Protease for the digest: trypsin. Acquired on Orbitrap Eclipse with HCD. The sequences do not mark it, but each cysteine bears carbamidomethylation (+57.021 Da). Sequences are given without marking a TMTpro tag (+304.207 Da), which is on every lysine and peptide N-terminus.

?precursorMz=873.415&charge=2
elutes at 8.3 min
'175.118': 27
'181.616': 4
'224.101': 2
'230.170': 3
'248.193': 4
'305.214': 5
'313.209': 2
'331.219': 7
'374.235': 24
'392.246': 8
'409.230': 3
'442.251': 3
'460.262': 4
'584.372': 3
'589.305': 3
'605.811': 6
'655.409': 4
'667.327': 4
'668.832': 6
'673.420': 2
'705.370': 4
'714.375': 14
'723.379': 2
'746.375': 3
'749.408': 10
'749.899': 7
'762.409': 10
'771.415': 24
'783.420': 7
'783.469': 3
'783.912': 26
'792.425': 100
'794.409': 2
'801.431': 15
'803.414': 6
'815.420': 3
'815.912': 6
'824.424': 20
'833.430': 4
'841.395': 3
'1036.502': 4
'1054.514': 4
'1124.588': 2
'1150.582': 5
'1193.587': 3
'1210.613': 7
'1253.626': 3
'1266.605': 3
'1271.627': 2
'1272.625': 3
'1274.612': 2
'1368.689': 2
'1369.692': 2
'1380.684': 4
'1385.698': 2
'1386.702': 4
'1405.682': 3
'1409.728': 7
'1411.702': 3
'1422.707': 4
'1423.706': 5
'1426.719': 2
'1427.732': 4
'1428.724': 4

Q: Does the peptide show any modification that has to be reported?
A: Affirmative: phosphorylation on S1 and oxidation on M6.

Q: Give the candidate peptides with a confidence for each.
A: S[+79.9663]PLAQM[+15.9949]EEERR
Probability: 99%

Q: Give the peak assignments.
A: y1 175.118, cleaved tag 305.214, y2-H2O 313.209, y2 331.219, y3-H2O 442.251, y3 460.262, b3-H3PO4 584.372, y4 589.305, b4-H3PO4 655.409, b5-H3PO4 783.469, precursor-H3PO4(2+) 824.424, y10-CH4SO 1210.613, y10 1274.612

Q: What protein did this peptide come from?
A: Septin-7 (SEPTIN7, Q16181), residues 334 to 344.

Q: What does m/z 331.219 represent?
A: The ion observed at m/z 331.219 is y2. It represents the last 2 residues (RR), charge 1+.

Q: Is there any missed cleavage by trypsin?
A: The number of missed sites is 1: after R10.

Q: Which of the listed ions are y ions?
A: y1, y2, y3, y4 and y10.